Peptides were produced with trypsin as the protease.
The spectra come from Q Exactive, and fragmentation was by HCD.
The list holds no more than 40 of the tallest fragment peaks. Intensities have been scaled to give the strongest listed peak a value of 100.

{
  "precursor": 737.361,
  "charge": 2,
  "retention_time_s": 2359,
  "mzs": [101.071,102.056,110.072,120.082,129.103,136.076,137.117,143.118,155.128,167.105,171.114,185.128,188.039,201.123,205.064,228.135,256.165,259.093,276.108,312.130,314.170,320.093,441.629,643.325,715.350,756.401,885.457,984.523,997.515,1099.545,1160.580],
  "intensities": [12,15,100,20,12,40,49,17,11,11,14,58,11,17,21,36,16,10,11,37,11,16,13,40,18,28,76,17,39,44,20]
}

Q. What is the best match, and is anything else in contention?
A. VAGM(ox)DVELTVEER(+10), probability 99%

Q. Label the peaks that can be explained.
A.
102.056 Imm-E
143.118 a2
171.114 b2
185.128 y1
201.123 int TV
205.064 int GM(ox)
228.135 b3
259.093 int EE
314.170 y2
320.093 int GM(ox)D
643.325 y5
756.401 y6
885.457 y7
984.523 y8
1099.545 y9